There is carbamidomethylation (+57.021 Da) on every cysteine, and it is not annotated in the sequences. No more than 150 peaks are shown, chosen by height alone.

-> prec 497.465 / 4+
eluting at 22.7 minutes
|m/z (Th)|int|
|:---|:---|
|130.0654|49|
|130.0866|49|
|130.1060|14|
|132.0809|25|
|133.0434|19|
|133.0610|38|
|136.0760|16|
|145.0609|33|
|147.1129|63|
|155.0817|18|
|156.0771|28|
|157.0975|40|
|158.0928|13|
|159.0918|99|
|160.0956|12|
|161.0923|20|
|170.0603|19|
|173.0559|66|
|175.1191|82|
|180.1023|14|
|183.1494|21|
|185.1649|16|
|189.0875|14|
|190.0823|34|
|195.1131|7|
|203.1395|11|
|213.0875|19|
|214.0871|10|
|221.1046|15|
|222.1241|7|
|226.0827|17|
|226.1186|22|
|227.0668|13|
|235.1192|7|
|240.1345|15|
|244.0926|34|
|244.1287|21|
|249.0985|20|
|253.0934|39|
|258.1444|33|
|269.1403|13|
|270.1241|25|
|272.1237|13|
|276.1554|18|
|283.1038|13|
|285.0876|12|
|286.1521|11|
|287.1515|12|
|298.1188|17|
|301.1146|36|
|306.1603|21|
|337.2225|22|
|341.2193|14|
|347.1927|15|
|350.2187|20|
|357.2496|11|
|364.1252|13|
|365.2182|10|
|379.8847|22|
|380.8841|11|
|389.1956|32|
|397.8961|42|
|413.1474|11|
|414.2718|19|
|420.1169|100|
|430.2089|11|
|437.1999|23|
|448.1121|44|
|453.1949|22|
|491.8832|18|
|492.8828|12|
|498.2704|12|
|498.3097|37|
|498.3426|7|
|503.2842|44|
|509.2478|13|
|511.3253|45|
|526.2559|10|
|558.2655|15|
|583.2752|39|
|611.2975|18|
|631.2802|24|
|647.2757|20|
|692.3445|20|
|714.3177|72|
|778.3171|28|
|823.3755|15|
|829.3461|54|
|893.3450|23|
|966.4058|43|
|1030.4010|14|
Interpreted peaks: 159.0918 -> imm W; 175.1191 -> y1; 714.3177 -> y6-CH4SO; 829.3461 -> y7-CH4SO; 966.4058 -> y8-CH4SO; 157.0975 -> b2; 778.3171 -> y6; 631.2802 -> y5; 893.3450 -> y7; 437.1999 -> y3; 306.1603 -> y2; 244.1287 -> a3; 1030.4010 -> y8; 272.1237 -> b3; 158.0928 -> y1-NH3; 160.0956 -> imm W isotope
Best match: VGDQWDKQHDM[Oxidation]GHMMR
How sure: leaning
Could also be: VGDQWDKQHDMGHM[Oxidation]MR [doubtful]
From protein: Fibronectin (FN1, Q28377); Species: Equus caballus; Observed mass: 1985.831 Da

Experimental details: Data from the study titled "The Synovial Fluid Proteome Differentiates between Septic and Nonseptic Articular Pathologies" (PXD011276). Sample source (organism): Equus caballus. The sample: material: synovial fluid; health: osteoarthritis; extract: ProteoMiner low-abundance protein enrichment, on-bead tryptic digest. The digest was prepared with trypsin. Mass spectrometer: Q Exactive.